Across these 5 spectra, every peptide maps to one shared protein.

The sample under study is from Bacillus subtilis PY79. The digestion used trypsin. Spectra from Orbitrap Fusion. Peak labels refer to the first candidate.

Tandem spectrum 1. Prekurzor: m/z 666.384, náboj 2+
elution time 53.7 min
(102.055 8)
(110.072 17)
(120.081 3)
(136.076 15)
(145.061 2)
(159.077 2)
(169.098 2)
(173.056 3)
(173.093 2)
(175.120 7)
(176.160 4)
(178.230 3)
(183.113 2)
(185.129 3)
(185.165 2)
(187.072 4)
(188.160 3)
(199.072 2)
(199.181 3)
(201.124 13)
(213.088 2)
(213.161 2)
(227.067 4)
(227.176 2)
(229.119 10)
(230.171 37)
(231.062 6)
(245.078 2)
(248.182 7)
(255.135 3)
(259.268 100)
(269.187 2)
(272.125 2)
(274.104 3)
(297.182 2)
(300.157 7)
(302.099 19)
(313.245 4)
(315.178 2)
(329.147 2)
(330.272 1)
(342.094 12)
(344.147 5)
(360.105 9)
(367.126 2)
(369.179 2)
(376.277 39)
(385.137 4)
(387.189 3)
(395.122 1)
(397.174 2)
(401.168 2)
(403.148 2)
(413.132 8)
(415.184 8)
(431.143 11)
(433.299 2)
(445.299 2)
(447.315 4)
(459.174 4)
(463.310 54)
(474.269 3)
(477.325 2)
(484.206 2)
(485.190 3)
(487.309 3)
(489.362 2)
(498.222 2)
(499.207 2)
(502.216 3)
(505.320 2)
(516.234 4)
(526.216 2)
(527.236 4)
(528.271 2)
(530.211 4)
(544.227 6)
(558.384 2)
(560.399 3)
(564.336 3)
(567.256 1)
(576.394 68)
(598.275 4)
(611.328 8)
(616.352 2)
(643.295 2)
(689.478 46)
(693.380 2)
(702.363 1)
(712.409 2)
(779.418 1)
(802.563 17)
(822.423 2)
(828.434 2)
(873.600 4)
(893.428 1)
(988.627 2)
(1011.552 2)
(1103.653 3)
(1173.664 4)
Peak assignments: 102.055 -> imm(E), 201.124 -> a2, 229.119 -> b2, 230.171 -> cleaved tag, 300.157 -> int DAL, 302.099 -> int DDA, 342.094 -> int EDD-H2O, 344.147 -> b3, 360.105 -> int EDD, 376.277 -> y1, 415.184 -> int DDAL, 431.143 -> int EDDA, 445.299 -> y2-H2O, 459.174 -> b4, 463.310 -> y2, 502.216 -> a5, 530.211 -> b5, 558.384 -> y3-H2O, 576.394 -> y3, 643.295 -> b6, 689.478 -> y4, 802.563 -> y5, 873.600 -> y6, 988.627 -> y7, 1103.653 -> y8
Candidate: VEDDALILSK(tmt) (confidence 0.99)

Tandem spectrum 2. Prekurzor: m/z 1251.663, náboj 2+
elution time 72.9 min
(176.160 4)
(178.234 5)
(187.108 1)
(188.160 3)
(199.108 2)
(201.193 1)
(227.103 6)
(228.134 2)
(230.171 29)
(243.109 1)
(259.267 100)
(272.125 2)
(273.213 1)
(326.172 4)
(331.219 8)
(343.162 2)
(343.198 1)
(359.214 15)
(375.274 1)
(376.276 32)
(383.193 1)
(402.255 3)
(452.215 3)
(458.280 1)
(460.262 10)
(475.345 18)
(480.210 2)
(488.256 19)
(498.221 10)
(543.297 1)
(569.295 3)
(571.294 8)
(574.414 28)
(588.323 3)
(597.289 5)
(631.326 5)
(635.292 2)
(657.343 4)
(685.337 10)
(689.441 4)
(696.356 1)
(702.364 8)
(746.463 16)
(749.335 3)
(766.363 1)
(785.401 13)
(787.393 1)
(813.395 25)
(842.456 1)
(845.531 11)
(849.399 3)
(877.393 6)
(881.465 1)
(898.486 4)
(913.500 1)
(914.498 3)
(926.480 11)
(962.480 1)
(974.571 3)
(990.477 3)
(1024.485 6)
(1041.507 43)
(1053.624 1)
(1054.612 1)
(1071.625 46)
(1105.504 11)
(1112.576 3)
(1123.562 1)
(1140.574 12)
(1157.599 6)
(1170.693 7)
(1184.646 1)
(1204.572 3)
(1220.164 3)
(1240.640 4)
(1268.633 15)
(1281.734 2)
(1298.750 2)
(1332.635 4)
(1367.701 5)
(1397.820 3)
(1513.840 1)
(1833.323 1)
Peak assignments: 230.171 -> cleaved tag, 272.125 -> int VGD, 326.172 -> int VPE, 331.219 -> a1, 343.162 -> int DVQ, 359.214 -> b1, 376.276 -> y1, 383.193 -> int PEVG, 460.262 -> a2, 475.345 -> y2, 488.256 -> b2, 498.221 -> int PEVGD, 571.294 -> b3-CH4SO, 574.414 -> y3, 597.289 -> int PEVGDV, 635.292 -> b3, 685.337 -> b4-CH4SO, 689.441 -> y4, 746.463 -> y5, 749.335 -> b4, 813.395 -> b5-CH4SO, 845.531 -> y6, 849.399 -> a5, 877.393 -> b5, 926.480 -> b6-CH4SO, 962.480 -> a6, 974.571 -> y7, 990.477 -> b6, 1041.507 -> b7-CH4SO, 1053.624 -> y8-H2O, 1071.625 -> y8, 1105.504 -> b7, 1140.574 -> b8-CH4SO, 1170.693 -> y9, 1204.572 -> b8, 1268.633 -> b9-CH4SO, 1281.734 -> y10-NH3, 1298.750 -> y10, 1332.635 -> b9, 1367.701 -> b10-CH4SO, 1397.820 -> y11
Candidate: (tmt)-EEM(ox)NQIDVQVPEVGDVVK(tmt) (confidence 0.99)

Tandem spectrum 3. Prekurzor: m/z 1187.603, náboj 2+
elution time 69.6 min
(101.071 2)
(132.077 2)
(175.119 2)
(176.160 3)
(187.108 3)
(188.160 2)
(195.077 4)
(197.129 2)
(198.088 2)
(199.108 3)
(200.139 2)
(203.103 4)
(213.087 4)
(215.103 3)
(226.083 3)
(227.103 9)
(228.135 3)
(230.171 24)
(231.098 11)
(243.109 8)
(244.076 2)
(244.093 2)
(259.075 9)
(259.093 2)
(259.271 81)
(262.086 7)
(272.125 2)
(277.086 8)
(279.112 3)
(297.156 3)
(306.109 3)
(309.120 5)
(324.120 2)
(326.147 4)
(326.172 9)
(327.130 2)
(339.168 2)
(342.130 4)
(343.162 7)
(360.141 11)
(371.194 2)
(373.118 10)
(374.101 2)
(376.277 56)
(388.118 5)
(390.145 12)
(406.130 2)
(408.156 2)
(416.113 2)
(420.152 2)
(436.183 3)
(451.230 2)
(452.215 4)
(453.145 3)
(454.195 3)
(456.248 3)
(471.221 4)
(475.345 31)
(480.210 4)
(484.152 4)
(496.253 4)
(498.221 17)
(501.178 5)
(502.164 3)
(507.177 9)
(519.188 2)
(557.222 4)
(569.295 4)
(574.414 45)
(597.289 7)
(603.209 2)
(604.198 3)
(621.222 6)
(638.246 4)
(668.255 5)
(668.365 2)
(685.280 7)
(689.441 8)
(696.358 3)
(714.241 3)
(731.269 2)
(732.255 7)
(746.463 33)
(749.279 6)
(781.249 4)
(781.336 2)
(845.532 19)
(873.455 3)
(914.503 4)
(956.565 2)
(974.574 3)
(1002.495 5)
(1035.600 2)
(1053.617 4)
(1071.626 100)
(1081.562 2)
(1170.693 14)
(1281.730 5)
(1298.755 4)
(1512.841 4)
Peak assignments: 101.071 -> imm(Q), 187.108 -> int DV-CO, 197.129 -> int VP, 199.108 -> int PE-CO, 200.139 -> int VQ-CO, 203.103 -> a2, 213.087 -> b2-H2O, 215.103 -> int DV, 227.103 -> int PE, 228.135 -> int VQ, 230.171 -> cleaved tag, 231.098 -> b2, 243.109 -> int NQ, 259.075 -> int EM(ox)-H2O, 259.093 -> int EE, 262.086 -> int M(ox)N, 272.125 -> int VGD, 277.086 -> int EM(ox), 326.172 -> int VPE, 342.130 -> b3-H2O, 343.162 -> int DVQ, 360.141 -> b3, 371.194 -> int VGDV, 376.277 -> y1, 388.118 -> int EEM(ox)-H2O, 390.145 -> int M(ox)NQ, 406.130 -> int EEM(ox), 456.248 -> int QIDV, 471.221 -> int NQID, 475.345 -> y2, 498.221 -> int PEVGD, 507.177 -> b4, 519.188 -> int EM(ox)NQ, 557.222 -> b5-CH4SO, 574.414 -> y3, 597.289 -> int PEVGDV, 603.209 -> b5-H2O, 604.198 -> b5-NH3, 621.222 -> b5, 685.280 -> b6-CH4SO, 689.441 -> y4, 731.269 -> b6-H2O, 732.255 -> b6-NH3, 746.463 -> y5, 749.279 -> b6, 845.532 -> y6, 956.565 -> y7-H2O, 974.574 -> y7, 1053.617 -> y8-H2O, 1071.626 -> y8, 1170.693 -> y9, 1281.730 -> y10-NH3, 1298.755 -> y10, 1512.841 -> y12
Candidate: TEEM(ox)NQIDVQVPEVGDVVK(tmt) (confidence 0.99)

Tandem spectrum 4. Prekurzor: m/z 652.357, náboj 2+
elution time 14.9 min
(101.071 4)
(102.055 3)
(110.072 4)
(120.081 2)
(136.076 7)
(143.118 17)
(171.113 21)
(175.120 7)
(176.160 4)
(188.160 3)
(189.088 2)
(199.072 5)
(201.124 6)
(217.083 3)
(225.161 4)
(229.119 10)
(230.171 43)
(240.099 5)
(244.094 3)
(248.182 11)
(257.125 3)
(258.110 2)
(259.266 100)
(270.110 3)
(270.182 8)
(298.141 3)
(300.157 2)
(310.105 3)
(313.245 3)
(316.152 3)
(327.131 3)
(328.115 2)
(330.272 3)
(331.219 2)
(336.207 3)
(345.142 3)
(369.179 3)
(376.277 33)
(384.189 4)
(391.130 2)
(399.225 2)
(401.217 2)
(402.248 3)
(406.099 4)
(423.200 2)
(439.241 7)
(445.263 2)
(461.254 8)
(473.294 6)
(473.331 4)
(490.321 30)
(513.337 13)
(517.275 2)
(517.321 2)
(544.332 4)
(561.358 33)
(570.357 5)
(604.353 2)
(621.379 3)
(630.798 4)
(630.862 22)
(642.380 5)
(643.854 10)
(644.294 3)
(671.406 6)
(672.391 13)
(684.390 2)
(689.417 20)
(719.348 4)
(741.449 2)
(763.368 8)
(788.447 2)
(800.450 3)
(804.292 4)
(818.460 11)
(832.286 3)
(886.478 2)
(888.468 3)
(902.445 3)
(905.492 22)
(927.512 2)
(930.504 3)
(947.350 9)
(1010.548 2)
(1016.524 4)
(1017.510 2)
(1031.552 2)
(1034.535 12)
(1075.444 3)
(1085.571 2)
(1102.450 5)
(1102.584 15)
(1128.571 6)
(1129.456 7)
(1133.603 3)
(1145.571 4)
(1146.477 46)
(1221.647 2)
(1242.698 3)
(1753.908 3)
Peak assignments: 101.071 -> imm(Q), 102.055 -> imm(E), 143.118 -> a2, 171.113 -> b2, 230.171 -> cleaved tag, 270.182 -> b3, 298.141 -> int VES-H2O, 316.152 -> int VES, 327.131 -> int SEQ-H2O, 345.142 -> int SEQ, 376.277 -> y1, 399.225 -> b4, 401.217 -> y5-NH3^2, 473.294 -> y2-NH3, 490.321 -> y2, 544.332 -> y3-NH3, 561.358 -> y3, 671.406 -> y4-H2O, 672.391 -> y4-NH3, 689.417 -> y4, 800.450 -> y5-H2O, 818.460 -> y5, 888.468 -> y6-NH3, 905.492 -> y6, 1016.524 -> y7-H2O, 1017.510 -> y7-NH3, 1034.535 -> y7, 1133.603 -> y8
Candidate: AVVESEQANK(tmt) (confidence 0.99)

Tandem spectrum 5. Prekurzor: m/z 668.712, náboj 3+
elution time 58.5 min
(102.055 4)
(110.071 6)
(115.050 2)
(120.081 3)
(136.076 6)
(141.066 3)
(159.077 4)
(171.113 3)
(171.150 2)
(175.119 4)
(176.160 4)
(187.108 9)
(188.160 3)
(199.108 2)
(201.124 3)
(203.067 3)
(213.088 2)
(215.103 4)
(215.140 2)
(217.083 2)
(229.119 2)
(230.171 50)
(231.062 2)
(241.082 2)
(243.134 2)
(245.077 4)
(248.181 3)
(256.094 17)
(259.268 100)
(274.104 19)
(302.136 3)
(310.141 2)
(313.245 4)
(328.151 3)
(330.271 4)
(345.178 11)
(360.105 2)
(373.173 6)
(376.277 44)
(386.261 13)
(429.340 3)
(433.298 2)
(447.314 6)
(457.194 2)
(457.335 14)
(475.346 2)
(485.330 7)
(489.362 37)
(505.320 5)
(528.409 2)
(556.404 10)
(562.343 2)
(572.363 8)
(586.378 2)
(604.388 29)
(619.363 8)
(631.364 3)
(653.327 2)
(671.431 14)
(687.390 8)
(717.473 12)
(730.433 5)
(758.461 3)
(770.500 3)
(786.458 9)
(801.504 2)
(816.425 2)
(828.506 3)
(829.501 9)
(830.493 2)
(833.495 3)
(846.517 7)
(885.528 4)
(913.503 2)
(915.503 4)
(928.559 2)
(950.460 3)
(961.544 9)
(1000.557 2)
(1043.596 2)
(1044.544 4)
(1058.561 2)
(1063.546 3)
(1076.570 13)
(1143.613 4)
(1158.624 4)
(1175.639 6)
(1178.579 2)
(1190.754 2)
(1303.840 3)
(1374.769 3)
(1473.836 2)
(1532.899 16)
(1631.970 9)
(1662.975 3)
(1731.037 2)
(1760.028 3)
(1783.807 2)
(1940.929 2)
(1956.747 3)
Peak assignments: 102.055 -> imm(E), 141.066 -> b2-H2O, 159.077 -> b2, 230.171 -> cleaved tag, 256.094 -> b3-H2O, 274.104 -> b3, 302.136 -> int SDV, 345.178 -> a4, 360.105 -> int DDE, 373.173 -> b4, 376.277 -> y1, 489.362 -> y2, 556.404 -> int VVK(tmt), 572.363 -> int K(tmt)VD, 586.378 -> y3-H2O, 604.388 -> y3, 671.431 -> int DVVK(tmt), 687.390 -> int K(tmt)VDD, 717.473 -> y4, 801.504 -> a6, 828.506 -> y5-H2O, 829.501 -> b6, 846.517 -> y5, 961.544 -> y6, 1043.596 -> b8, 1058.561 -> y7-H2O, 1076.570 -> y7, 1158.624 -> b9, 1175.639 -> y8, 1532.899 -> y9, 1631.970 -> y10, 1731.037 -> y11
Candidate: ASDVVK(tmt)VDDELDLK(tmt) (confidence 0.99)

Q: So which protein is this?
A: Small ribosomal subunit protein bS1 homolog (ypfD, P38494).

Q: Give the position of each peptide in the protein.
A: TEEMNQIDVQVPEVGDVVK (2-20), EEMNQIDVQVPEVGDVVK (3-20), ASDVVKVDDELDLK (57-70), VEDDALILSK (74-83), AVVESEQANK (168-177).

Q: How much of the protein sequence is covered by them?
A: A total of 53 of 382 residues (14%).